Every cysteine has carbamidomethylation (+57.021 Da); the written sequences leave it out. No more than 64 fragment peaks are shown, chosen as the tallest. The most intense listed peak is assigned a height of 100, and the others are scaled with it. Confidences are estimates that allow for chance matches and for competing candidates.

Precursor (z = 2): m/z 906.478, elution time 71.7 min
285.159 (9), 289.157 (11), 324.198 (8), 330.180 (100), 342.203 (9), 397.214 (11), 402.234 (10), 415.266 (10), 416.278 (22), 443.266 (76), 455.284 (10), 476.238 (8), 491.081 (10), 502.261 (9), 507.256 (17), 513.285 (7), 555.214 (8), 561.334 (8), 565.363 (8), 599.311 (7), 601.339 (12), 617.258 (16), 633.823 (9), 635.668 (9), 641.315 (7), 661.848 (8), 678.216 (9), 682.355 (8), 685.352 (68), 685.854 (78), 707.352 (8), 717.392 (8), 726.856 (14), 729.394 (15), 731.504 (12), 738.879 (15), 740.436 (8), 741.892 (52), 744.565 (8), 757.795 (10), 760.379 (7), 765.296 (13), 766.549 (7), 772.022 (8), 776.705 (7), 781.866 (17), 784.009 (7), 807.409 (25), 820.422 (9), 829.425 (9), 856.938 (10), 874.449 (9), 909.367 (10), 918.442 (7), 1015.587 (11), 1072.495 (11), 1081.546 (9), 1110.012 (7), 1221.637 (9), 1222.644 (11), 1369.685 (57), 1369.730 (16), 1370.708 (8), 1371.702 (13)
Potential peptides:
1) VVMIPSLDDIQQAINR - 0.99
Mods: none
Chemical formula: C78H134N22O25S
Share of listed intensity explained: 51%
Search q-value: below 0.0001
Neutral mass: 1810.941 Da
Specificity: one end was not made by the enzyme
Residues whose order the peaks leave open: P5-L7, D8-I10, Q12-I14, N15-R16
Fragment annotation: y2 (289.157), y5 (601.339), y6 (729.394), y12 (1369.685), y12^2 (685.352), y13^2 (741.892), y14^2 (807.409), y15^2 (856.938), b3 (330.180), b4 (443.266), b7 (740.436), a4 (415.266), y12^2 13C (685.854)

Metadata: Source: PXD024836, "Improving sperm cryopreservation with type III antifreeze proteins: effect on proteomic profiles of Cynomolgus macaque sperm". Sample conditions: organism: Macaca fascicularis; material: sperm. Enzyme: trypsin. Instrument of acquisition: timsTOF Pro.